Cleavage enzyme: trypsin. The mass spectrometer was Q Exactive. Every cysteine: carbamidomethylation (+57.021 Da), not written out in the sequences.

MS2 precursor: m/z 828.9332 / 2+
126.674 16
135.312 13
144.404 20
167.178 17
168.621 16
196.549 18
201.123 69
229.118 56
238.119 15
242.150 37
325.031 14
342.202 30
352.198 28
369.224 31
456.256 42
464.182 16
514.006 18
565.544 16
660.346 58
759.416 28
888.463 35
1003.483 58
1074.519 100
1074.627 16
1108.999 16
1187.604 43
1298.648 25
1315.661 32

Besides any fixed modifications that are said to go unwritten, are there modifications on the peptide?
No reportable modification.

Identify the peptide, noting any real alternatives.
DLLQLADEVGFSPPR
Reliability: near certain
Alternative assignments: -

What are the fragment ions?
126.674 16 unknown
135.312 13 unknown
144.404 20 unknown
167.178 17 unknown
168.621 16 unknown
196.549 18 unknown
201.123 69 a2
229.118 56 b2
238.119 15 unknown
242.150 37 int LQ
325.031 14 unknown
342.202 30 b3
352.198 28 y3-NH3
369.224 31 y3
456.256 42 y4
464.182 16 unknown
514.006 18 unknown
565.544 16 unknown
660.346 58 y6
759.416 28 y7
888.463 35 y8
1003.483 58 y9
1074.519 100 y10
1074.627 16 unknown
1108.999 16 unknown
1187.604 43 y11
1298.648 25 unknown
1315.661 32 y12

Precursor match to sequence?
The m/z should be 828.9332 in theory, so the error is 0.0 ppm.

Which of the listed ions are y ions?
y3, y4, y6, y7, y8, y9, y10, y11 and y12.